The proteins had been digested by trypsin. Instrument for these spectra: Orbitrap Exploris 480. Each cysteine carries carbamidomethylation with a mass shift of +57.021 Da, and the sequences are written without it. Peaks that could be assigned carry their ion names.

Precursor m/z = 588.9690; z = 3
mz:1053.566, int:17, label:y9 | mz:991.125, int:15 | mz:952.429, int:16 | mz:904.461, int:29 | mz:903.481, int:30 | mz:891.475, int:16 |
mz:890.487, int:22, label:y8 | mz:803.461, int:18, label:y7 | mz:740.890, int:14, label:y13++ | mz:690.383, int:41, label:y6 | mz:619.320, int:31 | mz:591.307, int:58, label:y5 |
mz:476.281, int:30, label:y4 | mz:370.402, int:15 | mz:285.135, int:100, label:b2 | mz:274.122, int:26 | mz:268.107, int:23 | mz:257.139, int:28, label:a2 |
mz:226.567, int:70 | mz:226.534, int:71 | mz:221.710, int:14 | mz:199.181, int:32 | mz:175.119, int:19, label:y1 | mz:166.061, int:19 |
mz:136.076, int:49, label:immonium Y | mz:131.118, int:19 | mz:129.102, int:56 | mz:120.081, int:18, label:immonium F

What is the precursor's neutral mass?
Computed: 1763.885 Da. Method: (m/z − 1.00728) × 3.

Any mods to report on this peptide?
Negative.

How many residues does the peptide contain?
It has 15 residues.

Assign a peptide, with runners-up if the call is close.
FHPSKDYSLVDTSLR - almost certain, 99%

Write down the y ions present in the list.
y1, y4, y5, y6, y7, y8, y9 and y13.

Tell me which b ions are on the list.
b2.

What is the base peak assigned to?
The peak at m/z 285.135 is assigned to b2, which represents the first 2 residues (FH), charge 1+.

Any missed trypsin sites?
1 altogether: after K5.